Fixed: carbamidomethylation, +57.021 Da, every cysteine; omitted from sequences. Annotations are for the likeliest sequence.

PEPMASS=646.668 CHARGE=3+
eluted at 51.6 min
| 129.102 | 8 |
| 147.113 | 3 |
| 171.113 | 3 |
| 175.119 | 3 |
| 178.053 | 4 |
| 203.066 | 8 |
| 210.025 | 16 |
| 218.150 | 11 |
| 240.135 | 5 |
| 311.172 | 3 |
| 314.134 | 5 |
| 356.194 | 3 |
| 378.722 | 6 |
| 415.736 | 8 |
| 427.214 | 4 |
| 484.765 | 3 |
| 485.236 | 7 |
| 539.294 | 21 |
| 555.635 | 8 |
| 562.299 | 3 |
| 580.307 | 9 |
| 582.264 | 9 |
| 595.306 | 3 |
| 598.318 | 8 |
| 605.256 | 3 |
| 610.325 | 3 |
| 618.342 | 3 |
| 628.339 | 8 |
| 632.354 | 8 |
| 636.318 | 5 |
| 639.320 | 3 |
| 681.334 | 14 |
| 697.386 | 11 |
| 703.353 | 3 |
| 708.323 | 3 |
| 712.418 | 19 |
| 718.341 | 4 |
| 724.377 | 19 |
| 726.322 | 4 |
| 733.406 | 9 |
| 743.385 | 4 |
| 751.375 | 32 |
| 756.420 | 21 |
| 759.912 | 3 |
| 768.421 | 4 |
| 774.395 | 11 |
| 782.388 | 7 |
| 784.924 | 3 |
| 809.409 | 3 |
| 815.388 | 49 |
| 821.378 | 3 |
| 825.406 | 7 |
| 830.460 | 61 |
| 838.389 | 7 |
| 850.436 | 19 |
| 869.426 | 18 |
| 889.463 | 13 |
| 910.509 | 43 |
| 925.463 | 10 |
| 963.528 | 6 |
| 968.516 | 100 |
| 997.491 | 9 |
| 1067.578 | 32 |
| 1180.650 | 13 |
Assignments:
y1: 147.113
y2: 218.150
y7++: 378.722
y9: 968.516
y9++: 484.765
y10: 1067.578
y16+++: 555.635
b2: 203.066
y1-H2O: 129.102
internal PDGSK: 485.236
internal PDGRL: 539.294
internal PDGSKI: 598.318
Assignment: SDAPDGSKIVPDGRLPDAK (90%)
Modifications: none | Calculated monoisotopic mass: 1936.9854 Da | Explained intensity: 28% | Cleavages seen: 7 of 18 | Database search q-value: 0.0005 | Protein's organism: Chlamydomonas reinhardtii | Order not shown by the fragments: S1-D2, P4-I9, P11-D12, G13-D17

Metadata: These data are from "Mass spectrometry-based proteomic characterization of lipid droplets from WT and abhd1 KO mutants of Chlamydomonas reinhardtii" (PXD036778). Species sampled: Chlamydomonas reinhardtii. Lipid droplets isolated by sucrose gradient flotation from French-press lysed N-starved cells, detergent and salt washed, trypsin digested, nanoLC-MS/MS on Q Exactive HF, label-free. Digestion enzyme: trypsin. The instrument was Q Exactive HF.